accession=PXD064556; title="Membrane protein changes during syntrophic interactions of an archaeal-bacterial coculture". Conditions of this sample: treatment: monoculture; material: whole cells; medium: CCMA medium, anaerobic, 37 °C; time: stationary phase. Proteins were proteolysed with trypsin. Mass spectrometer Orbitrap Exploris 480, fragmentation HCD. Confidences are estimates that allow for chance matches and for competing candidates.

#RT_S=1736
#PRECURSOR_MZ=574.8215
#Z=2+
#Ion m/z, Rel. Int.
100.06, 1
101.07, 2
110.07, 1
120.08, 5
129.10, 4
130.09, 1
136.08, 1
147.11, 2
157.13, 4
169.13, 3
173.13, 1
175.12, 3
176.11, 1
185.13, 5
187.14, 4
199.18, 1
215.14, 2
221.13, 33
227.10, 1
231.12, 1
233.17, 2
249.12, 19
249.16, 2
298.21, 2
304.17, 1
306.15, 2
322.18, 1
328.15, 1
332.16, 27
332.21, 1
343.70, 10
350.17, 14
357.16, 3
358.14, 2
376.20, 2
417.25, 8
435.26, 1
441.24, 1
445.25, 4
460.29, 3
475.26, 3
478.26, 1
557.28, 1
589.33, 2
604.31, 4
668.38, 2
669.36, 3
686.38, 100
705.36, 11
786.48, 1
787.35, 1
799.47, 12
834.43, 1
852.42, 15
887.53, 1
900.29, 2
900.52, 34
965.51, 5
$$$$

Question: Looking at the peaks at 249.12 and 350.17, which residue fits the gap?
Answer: Subtraction gives 101.05, which matches the residue mass of threonine (T) (101.05).

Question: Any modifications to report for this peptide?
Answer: None.

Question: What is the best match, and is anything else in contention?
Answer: TFTIPETIAR 99%

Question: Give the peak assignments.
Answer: 175.12 is y1 | 460.29 is y4 | 589.33 is y5 | 686.38 is y6 | 343.70 is y6²⁺ | 799.47 is y7 | 900.52 is y8 | 249.12 is b2 | 350.17 is b3 | 668.38 is y6-H2O | 669.36 is y6-NH3 | 231.12 is b2-H2O | 332.16 is b3-H2O | 445.25 is b4-H2O | 221.13 is a2 | 322.18 is a3 | 157.13 is internal IA-CO | 185.13 is internal IA | 187.14 is internal TI-CO | 215.14 is internal TI | 227.10 is internal PE | 328.15 is internal PET | 120.08 is imm F

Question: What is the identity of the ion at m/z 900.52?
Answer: The ion y8 accounts for m/z 900.52: the last 8 residues (TIPETIAR), charge 1+.

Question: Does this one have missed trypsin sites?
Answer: No.

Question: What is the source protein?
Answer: Leucine--tRNA ligase (leuS, Q6LZD2, Methanococcus maripaludis), residues 64 to 73.